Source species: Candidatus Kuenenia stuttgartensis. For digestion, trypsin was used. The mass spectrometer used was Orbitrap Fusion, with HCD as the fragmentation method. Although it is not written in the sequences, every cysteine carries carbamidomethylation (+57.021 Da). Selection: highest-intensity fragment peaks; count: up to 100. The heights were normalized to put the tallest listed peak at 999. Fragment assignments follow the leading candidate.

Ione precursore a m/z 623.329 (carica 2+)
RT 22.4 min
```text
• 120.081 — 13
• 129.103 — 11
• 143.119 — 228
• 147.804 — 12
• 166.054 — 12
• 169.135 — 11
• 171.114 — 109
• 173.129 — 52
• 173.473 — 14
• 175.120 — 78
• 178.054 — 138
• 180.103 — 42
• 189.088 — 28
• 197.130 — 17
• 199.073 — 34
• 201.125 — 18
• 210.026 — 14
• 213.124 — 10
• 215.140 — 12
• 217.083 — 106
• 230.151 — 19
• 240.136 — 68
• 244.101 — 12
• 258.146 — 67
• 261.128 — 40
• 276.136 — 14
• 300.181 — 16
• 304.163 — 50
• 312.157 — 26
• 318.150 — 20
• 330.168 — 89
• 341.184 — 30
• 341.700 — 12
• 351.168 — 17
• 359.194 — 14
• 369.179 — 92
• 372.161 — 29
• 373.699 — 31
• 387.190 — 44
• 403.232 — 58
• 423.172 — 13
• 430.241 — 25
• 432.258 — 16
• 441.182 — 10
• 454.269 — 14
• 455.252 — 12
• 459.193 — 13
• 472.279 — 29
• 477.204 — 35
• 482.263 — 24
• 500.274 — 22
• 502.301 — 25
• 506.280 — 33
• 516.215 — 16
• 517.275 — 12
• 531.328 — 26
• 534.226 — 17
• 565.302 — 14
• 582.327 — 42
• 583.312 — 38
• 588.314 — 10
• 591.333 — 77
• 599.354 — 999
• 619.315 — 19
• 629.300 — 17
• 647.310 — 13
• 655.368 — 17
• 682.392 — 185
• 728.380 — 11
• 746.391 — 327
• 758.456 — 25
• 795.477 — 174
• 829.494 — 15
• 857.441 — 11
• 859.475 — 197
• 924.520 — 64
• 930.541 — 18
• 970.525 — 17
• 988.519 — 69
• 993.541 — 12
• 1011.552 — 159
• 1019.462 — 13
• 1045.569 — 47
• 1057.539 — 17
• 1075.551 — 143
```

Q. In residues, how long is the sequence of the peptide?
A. Length: 11 residues.

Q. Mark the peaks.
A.
m/z 175.120: y1 +R
m/z 304.163: y2 +E
m/z 403.232: y3 +V
m/z 502.301: y4 +V
m/z 599.354: y5 +P
m/z 300.181: y5^2
m/z 746.391: y6 +M(ox)
m/z 373.699: y6^2
m/z 859.475: y7 +L
m/z 430.241: y7^2
m/z 988.519: y8 +E
m/z 1075.551: y9 +S
m/z 171.114: b2 +GL
m/z 258.146: b3 +S
m/z 387.190: b4 +E
m/z 500.274: b5 +L
m/z 647.310: b6 +M(ox)
m/z 582.327: y5-NH3
m/z 682.392: y6-CH4SO
m/z 728.380: y6-H2O
m/z 341.700: y6-CH4SO^2
m/z 795.477: y7-CH4SO
m/z 924.520: y8-CH4SO
m/z 1011.552: y9-CH4SO
m/z 1057.539: y9-H2O
m/z 240.136: b3-H2O
m/z 369.179: b4-H2O
m/z 482.263: b5-H2O
m/z 583.312: b6-CH4SO
m/z 629.300: b6-H2O
m/z 143.119: a2
m/z 230.151: a3
m/z 359.194: a4
m/z 472.279: a5
m/z 619.315: a6
m/z 591.333: precursor-CH4SO^2
m/z 169.135: int(PV-CO)
m/z 173.129: int(LS-CO)
m/z 189.088: int(SE-CO)
m/z 197.130: int(PV)
m/z 199.073: int(SE-H2O)
m/z 201.125: int(LS)
m/z 217.083: int(SE)
m/z 261.128: int(LM(ox))
m/z 312.157: int(LSE-H2O)
m/z 330.168: int(LSE)
m/z 477.204: int(SELM(ox))

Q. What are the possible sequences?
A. GLSELM(ox)PVVER - secure

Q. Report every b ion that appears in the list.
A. b2, b3, b4, b5 and b6.

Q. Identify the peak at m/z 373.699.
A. m/z 373.699 is labelled y6^2, which refers to the last 6 residues (MPVVER), charge 2+.

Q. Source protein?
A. Hypothetical (Tetraheme) protein (KSMBR1_1463, Q1PZE9, Kuenenia stuttgartiensis), residues 301 to 311; number of other genes with the same peptide: 1.

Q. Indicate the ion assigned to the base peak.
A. The peak at m/z 599.354 is the ion y5, which here means the last 5 residues (PVVER), charge 1+.